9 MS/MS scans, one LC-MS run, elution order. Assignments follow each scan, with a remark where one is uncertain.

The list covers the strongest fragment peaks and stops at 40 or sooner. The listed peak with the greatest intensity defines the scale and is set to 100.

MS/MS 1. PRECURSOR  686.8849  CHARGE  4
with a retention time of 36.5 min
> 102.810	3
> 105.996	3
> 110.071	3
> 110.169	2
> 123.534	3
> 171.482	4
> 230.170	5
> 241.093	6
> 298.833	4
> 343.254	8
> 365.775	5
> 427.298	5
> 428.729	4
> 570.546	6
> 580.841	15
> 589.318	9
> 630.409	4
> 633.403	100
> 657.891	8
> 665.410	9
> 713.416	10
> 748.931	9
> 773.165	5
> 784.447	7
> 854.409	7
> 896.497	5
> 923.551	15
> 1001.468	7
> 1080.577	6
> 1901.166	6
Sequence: [+229.1629]-AAPRPAPAAQPPAAAPPSAVGSPAAAPR
Reliability: toss-up, 60%
Peak labels:
m/z 896.497: y10
m/z 1080.577: y12
m/z 589.318: y13++
m/z 580.841: b10++
m/z 713.416: b13++
m/z 748.931: b14++
m/z 784.447: b15++
m/z 230.170: whole tag

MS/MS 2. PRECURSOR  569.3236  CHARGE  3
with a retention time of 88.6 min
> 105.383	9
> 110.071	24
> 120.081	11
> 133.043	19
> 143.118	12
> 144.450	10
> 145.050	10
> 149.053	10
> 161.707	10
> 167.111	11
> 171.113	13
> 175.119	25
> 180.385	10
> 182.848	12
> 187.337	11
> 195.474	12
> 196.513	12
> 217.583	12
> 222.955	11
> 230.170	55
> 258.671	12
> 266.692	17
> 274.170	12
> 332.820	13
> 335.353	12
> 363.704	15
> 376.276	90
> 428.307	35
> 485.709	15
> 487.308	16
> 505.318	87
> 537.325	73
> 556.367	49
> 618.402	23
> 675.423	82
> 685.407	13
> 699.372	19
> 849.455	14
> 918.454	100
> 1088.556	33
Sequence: [+229.1629]-VVQC[+57.0215]SDLGLEK[+229.1629]
Reliability: near certain, 99%
Formula: C68[13C]8H130N16[15N]2O23S
Backbone bonds with an ion: 7 of 10
Protein: Decorin (DCN, A0ABI7XAI6)
Peak labels:
m/z 376.276: y1
m/z 505.318: y2
m/z 618.402: y3
m/z 675.423: y4
m/z 428.307: b2
m/z 556.367: b3
m/z 918.454: b6
m/z 1088.556: b8
m/z 487.308: y2-H2O
m/z 699.372: b4-NH3
m/z 143.118: LG-CO internal
m/z 171.113: LG internal
m/z 133.043: Imm-C(cam)
m/z 230.170: whole tag

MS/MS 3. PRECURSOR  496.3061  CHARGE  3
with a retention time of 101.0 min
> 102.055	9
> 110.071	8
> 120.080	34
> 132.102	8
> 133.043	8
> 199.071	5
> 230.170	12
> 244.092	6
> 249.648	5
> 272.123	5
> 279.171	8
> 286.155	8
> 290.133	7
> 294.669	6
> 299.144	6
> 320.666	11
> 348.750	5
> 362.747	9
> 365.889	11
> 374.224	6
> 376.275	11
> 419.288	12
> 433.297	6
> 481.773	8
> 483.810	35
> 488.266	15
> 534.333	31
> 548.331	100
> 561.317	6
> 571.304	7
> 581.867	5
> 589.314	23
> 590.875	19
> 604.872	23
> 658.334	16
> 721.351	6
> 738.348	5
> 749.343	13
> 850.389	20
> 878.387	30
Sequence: [+229.1629]-K[+229.1629]HLEEIFL
Reliability: near certain, 99%
Formula: C65[13C]8H117N13[15N]2O17
Backbone bonds with an ion: 6 of 7
Protein: Solute carrier family 7 member 13 (LOC101096635, A0ABI7XTZ2)
Peak labels:
m/z 132.102: y1
m/z 279.171: y2
m/z 362.747: b2++
m/z 419.288: b3++
m/z 483.810: b4++
m/z 548.331: b5++
m/z 604.872: b6++
m/z 102.055: Imm-E
m/z 110.071: Imm-H
m/z 120.080: Imm-F
m/z 230.170: whole tag

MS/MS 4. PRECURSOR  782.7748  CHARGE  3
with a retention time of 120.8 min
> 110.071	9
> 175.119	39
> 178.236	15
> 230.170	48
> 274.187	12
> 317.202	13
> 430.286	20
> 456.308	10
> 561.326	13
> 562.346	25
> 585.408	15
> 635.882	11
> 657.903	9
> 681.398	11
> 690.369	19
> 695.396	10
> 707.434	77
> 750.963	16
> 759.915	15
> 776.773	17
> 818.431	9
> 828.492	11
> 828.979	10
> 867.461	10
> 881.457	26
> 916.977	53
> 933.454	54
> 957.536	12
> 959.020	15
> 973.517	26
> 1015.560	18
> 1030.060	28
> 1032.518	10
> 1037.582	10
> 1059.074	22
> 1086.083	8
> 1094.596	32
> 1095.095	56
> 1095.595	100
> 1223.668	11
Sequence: [+229.1629]-SLMEQDVK[+229.1629]ENEALLLR
Reliability: near certain, 99%
Formula: C96[13C]8H178N24[15N]2O32S
Backbone bonds with an ion: 14 of 15
Protein: PH domain-containing protein (FERMT2, A0ABI7WSG6)
Peak labels:
m/z 175.119: y1
m/z 585.408: y5
m/z 828.492: y7
m/z 957.536: y8
m/z 657.903: y9++
m/z 707.434: y10++
m/z 828.979: y12++
m/z 959.020: y14++
m/z 1015.560: y15++
m/z 317.202: b1
m/z 430.286: b2
m/z 561.326: b3
m/z 690.369: b4
m/z 818.431: b5
m/z 933.454: b6
m/z 1032.518: b7
m/z 695.396: b8++
m/z 759.915: b9++
m/z 881.457: b11++
m/z 916.977: b12++
m/z 973.517: b13++
m/z 1030.060: b14++
m/z 776.773: precursor-H2O+++
m/z 230.170: whole tag

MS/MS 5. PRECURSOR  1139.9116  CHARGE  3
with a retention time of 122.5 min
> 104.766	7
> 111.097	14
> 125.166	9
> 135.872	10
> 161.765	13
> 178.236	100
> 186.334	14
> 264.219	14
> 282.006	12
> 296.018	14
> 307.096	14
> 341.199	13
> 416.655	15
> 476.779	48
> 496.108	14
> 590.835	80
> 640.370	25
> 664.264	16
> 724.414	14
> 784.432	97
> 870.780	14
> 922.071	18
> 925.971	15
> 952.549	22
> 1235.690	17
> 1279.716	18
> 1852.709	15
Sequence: [+229.1629]-K[+229.1629]YSDVEVPASVTGYSFASDGDPGTGSPLR
Reliability: toss-up, 60%
Peak labels:
m/z 784.432: y8
m/z 952.549: b4
m/z 476.779: b4++
m/z 590.835: b6++
m/z 640.370: b7++
m/z 724.414: b9++

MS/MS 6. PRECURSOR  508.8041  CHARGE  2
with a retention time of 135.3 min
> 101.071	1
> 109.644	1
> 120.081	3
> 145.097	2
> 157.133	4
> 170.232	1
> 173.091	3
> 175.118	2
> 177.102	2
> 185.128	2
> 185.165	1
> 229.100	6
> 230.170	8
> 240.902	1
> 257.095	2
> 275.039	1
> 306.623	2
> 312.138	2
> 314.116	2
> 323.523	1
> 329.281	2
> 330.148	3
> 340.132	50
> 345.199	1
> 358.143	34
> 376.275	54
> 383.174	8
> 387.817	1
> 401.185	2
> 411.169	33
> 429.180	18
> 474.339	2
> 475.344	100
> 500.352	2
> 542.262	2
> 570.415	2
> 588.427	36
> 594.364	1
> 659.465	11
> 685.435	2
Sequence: [+42.0106]-M[+15.9949]APIGLK[+229.1629]
Reliability: likely, 80%
Peak labels:
m/z 376.275: y1
m/z 659.465: y4
m/z 358.143: b3
m/z 340.132: b3-H2O
m/z 330.148: a3
m/z 230.170: whole tag

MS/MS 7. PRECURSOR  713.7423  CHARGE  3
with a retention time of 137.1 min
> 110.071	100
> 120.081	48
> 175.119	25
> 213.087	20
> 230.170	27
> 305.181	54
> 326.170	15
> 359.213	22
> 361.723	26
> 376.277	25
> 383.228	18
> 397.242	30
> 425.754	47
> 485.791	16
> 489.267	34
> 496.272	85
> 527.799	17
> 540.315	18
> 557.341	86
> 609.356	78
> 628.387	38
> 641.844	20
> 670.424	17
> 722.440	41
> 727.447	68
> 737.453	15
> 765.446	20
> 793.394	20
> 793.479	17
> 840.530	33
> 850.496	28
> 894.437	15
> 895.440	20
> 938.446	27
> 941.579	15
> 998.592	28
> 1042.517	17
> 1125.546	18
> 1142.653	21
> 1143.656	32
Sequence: [+229.1629]-EHLLAGFGSGTLGLPALTR
Reliability: near certain, 99%
Formula: C94[13C]4H160N25[15N]O27
Backbone bonds with an ion: 15 of 18
Protein: Epiplakin 1 (EPPK1, A0ABI7VST6)
Peak labels:
m/z 175.119: y1
m/z 557.341: y5
m/z 670.424: y6
m/z 727.447: y7
m/z 840.530: y8
m/z 941.579: y9
m/z 998.592: y10
m/z 1142.653: y12
m/z 359.213: b1
m/z 496.272: b2
m/z 609.356: b3
m/z 305.181: b3++
m/z 722.440: b4
m/z 361.723: b4++
m/z 793.479: b5
m/z 397.242: b5++
m/z 850.496: b6
m/z 425.754: b6++
m/z 527.799: b8++
m/z 540.315: y5-NH3
m/z 383.228: PALT internal
m/z 110.071: Imm-H
m/z 120.081: Imm-F
m/z 230.170: whole tag

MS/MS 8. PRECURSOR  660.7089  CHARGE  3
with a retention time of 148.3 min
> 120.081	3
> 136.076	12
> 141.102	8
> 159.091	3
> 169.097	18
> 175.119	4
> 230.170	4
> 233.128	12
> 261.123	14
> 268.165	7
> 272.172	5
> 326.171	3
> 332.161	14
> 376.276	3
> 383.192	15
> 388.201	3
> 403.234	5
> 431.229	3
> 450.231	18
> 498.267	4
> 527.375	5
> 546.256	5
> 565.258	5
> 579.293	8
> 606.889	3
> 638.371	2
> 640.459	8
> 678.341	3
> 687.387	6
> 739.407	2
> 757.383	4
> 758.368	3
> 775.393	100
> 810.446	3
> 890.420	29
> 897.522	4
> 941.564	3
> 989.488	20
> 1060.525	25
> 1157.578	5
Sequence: [+229.1629]-LIALWDTQAQLPEPR
Reliability: very likely, 90%
Formula: C88[13C]4H147N22[15N]O25
Backbone bonds with an ion: 8 of 14
Protein: Amine oxidase domain-containing protein (PAOX, A0ABI7X9X9)
Peak labels:
m/z 175.119: y1
m/z 272.172: y2
m/z 498.267: y4
m/z 739.407: y6
m/z 810.446: y7
m/z 527.375: b3
m/z 640.459: b4
m/z 941.564: b6
m/z 159.091: Imm-W
m/z 230.170: whole tag

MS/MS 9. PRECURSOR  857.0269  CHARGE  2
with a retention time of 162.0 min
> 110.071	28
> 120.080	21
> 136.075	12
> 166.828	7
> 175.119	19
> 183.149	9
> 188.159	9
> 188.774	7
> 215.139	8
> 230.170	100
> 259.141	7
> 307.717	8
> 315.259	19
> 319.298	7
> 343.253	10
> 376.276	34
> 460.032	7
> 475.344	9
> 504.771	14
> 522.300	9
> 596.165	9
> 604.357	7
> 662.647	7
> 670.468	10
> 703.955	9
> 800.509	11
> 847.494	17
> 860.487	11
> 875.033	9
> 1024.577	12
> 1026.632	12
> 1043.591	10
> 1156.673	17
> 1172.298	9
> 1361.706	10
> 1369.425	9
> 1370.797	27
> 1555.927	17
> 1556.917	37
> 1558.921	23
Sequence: [+229.1629]-ISGSILNELIGLVR
Reliability: very likely, 90%
Formula: C74[13C]4H138N19[15N]O22
Backbone bonds with an ion: 6 of 13
Protein: TATA-binding protein interacting (TIP20) domain-containing protein (CAND1, A0ABI7XIP5)
Peak labels:
m/z 175.119: y1
m/z 670.468: y6
m/z 1026.632: y9
m/z 1370.797: y13
m/z 343.253: b1
m/z 800.509: b6
m/z 1043.591: b8
m/z 1156.673: b9
m/z 315.259: a1
m/z 230.170: whole tag

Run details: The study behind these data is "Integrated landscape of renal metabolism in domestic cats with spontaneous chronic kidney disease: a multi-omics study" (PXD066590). Source organism: Felis catus. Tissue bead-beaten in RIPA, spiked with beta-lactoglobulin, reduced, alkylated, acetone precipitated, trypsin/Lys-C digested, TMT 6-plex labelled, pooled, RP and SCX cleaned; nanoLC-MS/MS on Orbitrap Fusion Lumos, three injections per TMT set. Experimental condition: material: kidney medulla. Protease: trypsin. The measurements were made on Orbitrap Fusion Lumos.